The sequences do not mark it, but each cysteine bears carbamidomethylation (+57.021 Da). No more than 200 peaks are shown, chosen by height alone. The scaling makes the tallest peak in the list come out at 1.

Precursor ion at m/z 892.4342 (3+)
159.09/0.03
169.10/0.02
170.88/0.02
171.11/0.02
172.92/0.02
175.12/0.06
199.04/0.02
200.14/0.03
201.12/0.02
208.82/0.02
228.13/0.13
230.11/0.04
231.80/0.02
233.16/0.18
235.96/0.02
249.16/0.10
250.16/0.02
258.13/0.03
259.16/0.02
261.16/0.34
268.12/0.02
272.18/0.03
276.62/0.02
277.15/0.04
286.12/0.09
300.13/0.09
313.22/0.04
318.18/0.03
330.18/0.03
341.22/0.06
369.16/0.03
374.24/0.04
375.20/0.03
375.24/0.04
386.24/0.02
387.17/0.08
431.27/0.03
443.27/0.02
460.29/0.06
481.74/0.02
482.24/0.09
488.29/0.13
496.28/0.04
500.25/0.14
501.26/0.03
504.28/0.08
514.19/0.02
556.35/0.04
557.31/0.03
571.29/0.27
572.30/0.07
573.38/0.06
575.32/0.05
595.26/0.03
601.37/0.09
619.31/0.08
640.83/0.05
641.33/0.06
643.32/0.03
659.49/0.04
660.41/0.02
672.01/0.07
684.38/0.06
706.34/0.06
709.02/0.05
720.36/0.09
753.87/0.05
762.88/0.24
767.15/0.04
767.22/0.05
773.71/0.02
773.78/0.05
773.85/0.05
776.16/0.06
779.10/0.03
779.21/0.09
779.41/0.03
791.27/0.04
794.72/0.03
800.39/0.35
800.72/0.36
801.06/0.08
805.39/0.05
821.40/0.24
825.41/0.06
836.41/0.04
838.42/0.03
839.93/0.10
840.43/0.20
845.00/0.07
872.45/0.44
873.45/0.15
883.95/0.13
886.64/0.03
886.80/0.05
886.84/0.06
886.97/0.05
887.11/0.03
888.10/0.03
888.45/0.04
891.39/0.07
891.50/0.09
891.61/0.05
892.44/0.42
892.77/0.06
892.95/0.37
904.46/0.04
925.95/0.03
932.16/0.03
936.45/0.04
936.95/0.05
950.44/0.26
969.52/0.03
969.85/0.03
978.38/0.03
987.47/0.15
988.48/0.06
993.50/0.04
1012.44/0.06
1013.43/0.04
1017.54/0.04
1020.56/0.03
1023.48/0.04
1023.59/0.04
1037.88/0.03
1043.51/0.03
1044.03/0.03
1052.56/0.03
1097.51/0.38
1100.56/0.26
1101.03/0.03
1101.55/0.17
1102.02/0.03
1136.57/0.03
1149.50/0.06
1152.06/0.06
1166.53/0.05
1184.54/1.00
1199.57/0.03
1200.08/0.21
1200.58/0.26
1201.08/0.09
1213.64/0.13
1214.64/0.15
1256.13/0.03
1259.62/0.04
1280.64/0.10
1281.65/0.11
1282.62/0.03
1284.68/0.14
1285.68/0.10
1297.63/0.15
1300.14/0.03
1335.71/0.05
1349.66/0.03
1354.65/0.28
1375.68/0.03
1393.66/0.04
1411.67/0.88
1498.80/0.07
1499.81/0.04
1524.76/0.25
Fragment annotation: none
Call: not identified

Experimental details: The sample material stems from Homo sapiens. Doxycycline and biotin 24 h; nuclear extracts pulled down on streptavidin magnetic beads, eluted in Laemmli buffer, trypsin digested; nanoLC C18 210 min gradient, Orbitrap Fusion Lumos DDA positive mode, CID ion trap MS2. The sample was digested using trypsin. The spectra come from Orbitrap Fusion Lumos, and fragmentation was by HCD.